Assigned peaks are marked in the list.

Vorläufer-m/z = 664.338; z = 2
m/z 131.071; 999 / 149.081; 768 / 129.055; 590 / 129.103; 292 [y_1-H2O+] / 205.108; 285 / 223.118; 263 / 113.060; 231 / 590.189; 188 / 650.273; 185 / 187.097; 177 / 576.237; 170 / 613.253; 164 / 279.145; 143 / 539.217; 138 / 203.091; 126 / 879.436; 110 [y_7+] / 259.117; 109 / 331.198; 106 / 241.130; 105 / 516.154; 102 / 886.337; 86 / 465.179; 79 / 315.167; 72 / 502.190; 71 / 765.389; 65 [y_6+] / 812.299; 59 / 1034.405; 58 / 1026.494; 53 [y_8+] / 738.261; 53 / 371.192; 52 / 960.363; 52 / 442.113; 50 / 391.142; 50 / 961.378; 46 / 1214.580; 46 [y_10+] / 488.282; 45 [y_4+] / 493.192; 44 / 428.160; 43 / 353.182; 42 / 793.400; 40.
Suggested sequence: ISTFNNYNNLK [90%]
Modified residues: none
Elemental formula: C59H90N16O19
Monoisotopic mass: 1326.6568 Da
Bonds covered: 5 of 10
Protein match: ATP-dependent RNA helicase DRS1, putative (PF3D7_1251500, A0A144A382)
Residues: 634-644
Precursor neutral mass: 1326.661 Da
Order not shown by the fragments: S2-T3, N6-Y7, N8-K11

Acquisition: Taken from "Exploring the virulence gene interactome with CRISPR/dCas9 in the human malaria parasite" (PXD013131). Source organism: Plasmodium falciparum 3D7. Conditions of this sample: strain: 3D7. Enzymatic digestion was performed using trypsin. Mass spectrometer Q Exactive HF-X, fragmentation HCD.